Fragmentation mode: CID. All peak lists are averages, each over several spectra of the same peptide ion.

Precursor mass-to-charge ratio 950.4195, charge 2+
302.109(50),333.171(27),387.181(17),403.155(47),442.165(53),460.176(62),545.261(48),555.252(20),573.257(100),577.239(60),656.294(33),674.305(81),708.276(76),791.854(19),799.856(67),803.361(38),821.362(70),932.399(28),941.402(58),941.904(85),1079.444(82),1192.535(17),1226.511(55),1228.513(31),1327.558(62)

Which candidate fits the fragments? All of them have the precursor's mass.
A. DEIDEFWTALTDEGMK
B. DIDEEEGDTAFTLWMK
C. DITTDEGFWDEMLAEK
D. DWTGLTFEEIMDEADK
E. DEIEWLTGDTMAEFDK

The answer is DWTGLTFEEIMDEADK, option D.

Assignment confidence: 0.99
Peak annotations:
- b2, 302.109
- y3, 333.171
- b3, 403.155
- b4-H2O, 442.165
- b4, 460.176
- a5, 545.261
- b5-H2O, 555.252
- b5, 573.257
- y5, 577.239
- b6-H2O, 656.294
- b6, 674.305
- y6, 708.276
- y14(2+), 799.856
- b7-H2O, 803.361
- b7, 821.362
- b8-H2O, 932.399
- parent-H2O(2+), 941.402
- parent-H2O(2+) M+1, 941.904
- b9, 1079.444
- b10, 1192.535
- y10, 1226.511
- y11, 1327.558